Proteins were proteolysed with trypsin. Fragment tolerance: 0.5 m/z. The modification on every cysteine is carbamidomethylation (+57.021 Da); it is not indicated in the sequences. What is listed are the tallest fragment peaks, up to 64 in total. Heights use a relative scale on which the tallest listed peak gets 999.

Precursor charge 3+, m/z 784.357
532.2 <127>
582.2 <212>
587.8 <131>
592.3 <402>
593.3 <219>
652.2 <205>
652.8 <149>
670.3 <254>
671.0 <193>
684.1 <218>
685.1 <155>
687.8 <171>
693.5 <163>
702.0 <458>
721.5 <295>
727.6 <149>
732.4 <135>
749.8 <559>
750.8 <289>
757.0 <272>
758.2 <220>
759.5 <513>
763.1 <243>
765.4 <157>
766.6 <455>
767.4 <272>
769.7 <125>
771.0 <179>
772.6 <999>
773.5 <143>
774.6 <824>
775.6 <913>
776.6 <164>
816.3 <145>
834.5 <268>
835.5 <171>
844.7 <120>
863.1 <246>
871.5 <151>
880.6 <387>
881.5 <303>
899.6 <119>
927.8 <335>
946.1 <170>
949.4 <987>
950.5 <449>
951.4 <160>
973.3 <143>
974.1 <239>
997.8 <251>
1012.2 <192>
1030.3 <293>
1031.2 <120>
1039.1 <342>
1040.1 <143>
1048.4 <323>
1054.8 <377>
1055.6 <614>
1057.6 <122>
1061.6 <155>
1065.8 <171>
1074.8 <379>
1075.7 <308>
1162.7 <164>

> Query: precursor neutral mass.
2350.049 Da, obtained as 3 × (m/z − 1.00728).

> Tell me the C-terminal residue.
Lysine, i.e. K.

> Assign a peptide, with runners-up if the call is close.
1. NKPASEM(ox)PSTDEVDLEWMAGK: 99%

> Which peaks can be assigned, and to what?
587.8 b11 2+
592.3 y5
652.2 b12 2+
702.0 b13 2+
721.5 y6
759.5 b14 2+
774.6 b7
834.5 y7
835.5 y7 13C
863.1 y15 2+
871.5 b8 or b16-H2O 2+
880.6 b16 2+
927.8 y16 2+
949.4 y8
950.5 y8 13C
1039.1 b18 2+
1048.4 y9
1054.8 y19 2+
1074.8 b19 2+

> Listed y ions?
y5, y6, y7, y8, y9, y15, y16 and y19.

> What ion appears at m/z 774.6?
Peak m/z 774.6 -> b7: the first 7 residues (NKPASEM), charge 1+.